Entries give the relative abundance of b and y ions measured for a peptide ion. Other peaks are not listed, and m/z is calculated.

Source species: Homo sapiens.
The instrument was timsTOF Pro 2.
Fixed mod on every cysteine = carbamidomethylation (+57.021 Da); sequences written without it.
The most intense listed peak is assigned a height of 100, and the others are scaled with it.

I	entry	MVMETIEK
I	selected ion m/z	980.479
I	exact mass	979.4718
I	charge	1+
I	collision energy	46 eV
#1 389.24 <74> y3
#2 490.29 <57> y4
#3 491.20 <17> b4
#4 592.25 <8> b5
#5 619.33 <100> y5
#6 750.37 <59> y6
#7 834.37 <31> b7

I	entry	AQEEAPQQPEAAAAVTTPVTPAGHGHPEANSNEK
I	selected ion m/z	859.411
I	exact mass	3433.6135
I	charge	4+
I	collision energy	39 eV
#1 329.15 <88> b3
#2 458.19 <50> b4
#3 529.23 <87> b5
#4 626.28 <58> b6
#5 662.31 <30> y6
#6 722.83 <78> y14^2
#7 773.36 <64> y15^2
#8 871.42 <100> y17^2
#9 882.40 <81> b8
#10 888.41 <43> y8
#11 921.94 <69> y18^2
#12 972.46 <49> y19^2
#13 1057.52 <35> y21^2

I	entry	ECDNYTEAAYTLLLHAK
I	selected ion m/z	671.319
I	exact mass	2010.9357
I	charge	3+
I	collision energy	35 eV
#1 355.21 <93> y3
#2 405.11 <100> b3
#3 468.29 <51> y4
#4 479.79 <14> y8^2
#5 515.31 <77> y9^2
#6 519.15 <37> b4
#7 581.38 <65> y5
#8 682.21 <80> b5
#9 694.46 <43> y6
#10 783.26 <65> b6
#11 795.51 <89> y7
#12 912.30 <52> b7
#13 958.57 <72> y8
#14 1029.61 <38> y9
#15 1330.74 <48> y12

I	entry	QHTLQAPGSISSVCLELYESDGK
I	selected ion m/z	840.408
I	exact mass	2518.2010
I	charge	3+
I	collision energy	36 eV
#1 319.16 <52> y3
#2 406.19 <38> y4
#3 417.22 <38> b8^2
#4 480.26 <5> b4
#5 517.27 <58> b10^2
#6 535.24 <22> y5
#7 560.79 <57> b11^2
#8 604.31 <57> b12^2
#9 607.27 <42> y10^2
#10 608.32 <25> b5
#11 679.35 <38> b6
#12 698.30 <34> y6
#13 733.86 <35> b14^2
#14 776.40 <19> b7
#15 790.40 <41> b15^2
#16 800.38 <29> y14^2
#17 811.38 <32> y7
#18 833.43 <47> b8
#19 843.90 <52> y15^2
#20 854.92 <39> b16^2
#21 920.46 <34> b9
#22 920.94 <100> y17^2
#23 940.43 <32> y8
#24 956.45 <39> y18^2
#25 992.99 <38> b18^2
#26 1020.48 <51> y19^2
#27 1033.54 <39> b10
#28 1053.51 <55> y9
#29 1120.57 <24> b11
#30 1207.61 <39> b12
#31 1213.54 <29> y10
#32 1306.68 <48> b13
#33 1312.61 <55> y11
#34 1486.67 <25> y13

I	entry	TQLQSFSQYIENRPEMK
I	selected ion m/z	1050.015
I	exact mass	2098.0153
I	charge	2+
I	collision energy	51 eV
#1 343.20 <52> b3
#2 792.39 <73> b7
#3 903.44 <50> y7
#4 1179.58 <64> y9
#5 1394.67 <85> y11
#6 1541.74 <83> y12
#7 1628.77 <100> y13

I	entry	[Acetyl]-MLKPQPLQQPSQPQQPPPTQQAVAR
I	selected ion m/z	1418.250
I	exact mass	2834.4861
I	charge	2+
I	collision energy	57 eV
#1 512.29 <38> b4
#2 640.35 <17> b5
#3 1064.58 <24> y10
#4 1106.60 <19> b9
#5 1192.64 <25> y11
#6 1417.75 <30> y13
#7 1418.75 <100> b12

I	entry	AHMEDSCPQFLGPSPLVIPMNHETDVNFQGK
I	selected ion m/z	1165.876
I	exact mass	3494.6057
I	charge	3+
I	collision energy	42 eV
#1 479.26 <69> y4
#2 584.21 <56> b5
#3 593.30 <43> y5
#4 692.37 <49> y6
#5 758.85 <58> y13^2
#6 831.28 <40> b7
#7 884.40 <80> b16^2
#8 933.93 <65> b17^2
#9 990.47 <7> b18^2
#10 1037.49 <57> y9
#11 1090.54 <51> y20^2
#12 1161.54 <75> b21^2
#13 1174.55 <47> y10
#14 1220.62 <100> y22^2
#15 1316.54 <13> b11
#16 1373.56 <40> b12

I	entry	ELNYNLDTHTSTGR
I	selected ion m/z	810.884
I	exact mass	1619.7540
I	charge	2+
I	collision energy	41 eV
#1 333.19 <51> y3
#2 357.18 <74> b3
#3 420.22 <48> y4
#4 520.24 <27> b4
#5 521.27 <61> y5
#6 634.28 <27> b5
#7 658.33 <57> y6
#8 747.37 <32> b6
#9 759.37 <100> y7
#10 862.39 <35> b7
#11 874.40 <53> y8
#12 963.44 <19> b8
#13 987.49 <58> y9
#14 1100.50 <25> b9
#15 1101.53 <39> y10
#16 1264.59 <28> y11
#17 1288.58 <30> b11
#18 1378.63 <21> y12

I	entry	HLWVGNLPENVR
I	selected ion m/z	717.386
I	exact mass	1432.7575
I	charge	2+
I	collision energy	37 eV
#1 251.15 <58> b2
#2 388.23 <24> y3
#3 437.23 <25> b3
#4 517.27 <32> y4
#5 593.32 <56> b5
#6 614.33 <26> y5
#7 727.41 <34> y6
#8 820.45 <46> b7
#9 841.45 <41> y7
#10 898.47 <61> y8
#11 997.54 <100> y9
#12 1183.62 <64> y10

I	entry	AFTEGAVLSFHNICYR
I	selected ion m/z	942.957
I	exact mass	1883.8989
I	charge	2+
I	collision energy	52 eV
#1 219.11 <100> b2
#2 320.16 <80> b3
#3 449.20 <57> b4
#4 498.21 <87> y3
#5 506.22 <95> b5
#6 577.26 <83> b6
#7 611.30 <97> y4
#8 676.33 <61> b7
#9 725.34 <49> y5
#10 789.41 <65> b8
#11 862.40 <61> y6
#12 1009.47 <90> y7
#13 1096.50 <60> y8
#14 1160.57 <48> b11
#15 1209.58 <63> y9
#16 1379.69 <77> y11
#17 1387.70 <59> b13
#18 1436.71 <41> y12
#19 1666.80 <36> y14

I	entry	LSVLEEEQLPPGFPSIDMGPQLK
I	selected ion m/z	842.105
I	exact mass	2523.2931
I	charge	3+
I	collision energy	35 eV
#1 451.24 <56> y8^2
#2 485.31 <78> y4
#3 542.32 <48> b5
#4 542.33 <32> y5
#5 543.29 <74> y10^2
#6 616.82 <69> y11^2
#7 673.37 <35> y6
#8 742.38 <100> y14^2
#9 788.40 <29> y7
#10 798.93 <93> y15^2
#11 800.40 <29> b7
#12 901.48 <33> y8
#13 927.48 <37> y17^2
#14 928.46 <53> b8
#15 988.51 <48> y9
#16 1041.55 <71> b9
#17 1085.57 <23> y10
#18 1232.63 <18> y11
#19 1292.67 <37> b12
#20 1439.74 <19> b13
#21 1483.76 <22> y14

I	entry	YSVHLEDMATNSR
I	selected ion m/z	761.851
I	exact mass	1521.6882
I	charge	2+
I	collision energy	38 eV
#1 487.23 <69> b4
#2 600.31 <100> b5
#3 679.32 <69> y6
#4 729.36 <63> b6
#5 794.35 <78> y7
#6 844.38 <36> b7
#7 923.39 <53> y8
#8 975.42 <64> b8
#9 1036.47 <79> y9

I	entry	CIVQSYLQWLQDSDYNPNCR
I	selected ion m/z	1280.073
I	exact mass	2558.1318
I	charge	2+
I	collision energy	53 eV
#1 373.19 <62> b3
#2 501.25 <31> b4
#3 546.25 <100> y4
#4 588.28 <64> b5
#5 660.29 <68> y5
#6 751.34 <62> b6
#7 823.35 <38> y6
#8 864.43 <50> b7
#9 938.38 <46> y7
#10 992.49 <86> b8
#11 1025.41 <74> y8
#12 1140.44 <66> y9
#13 1178.57 <12> b9
#14 1268.50 <73> y10
#15 1381.58 <32> y11
#16 1567.66 <69> y12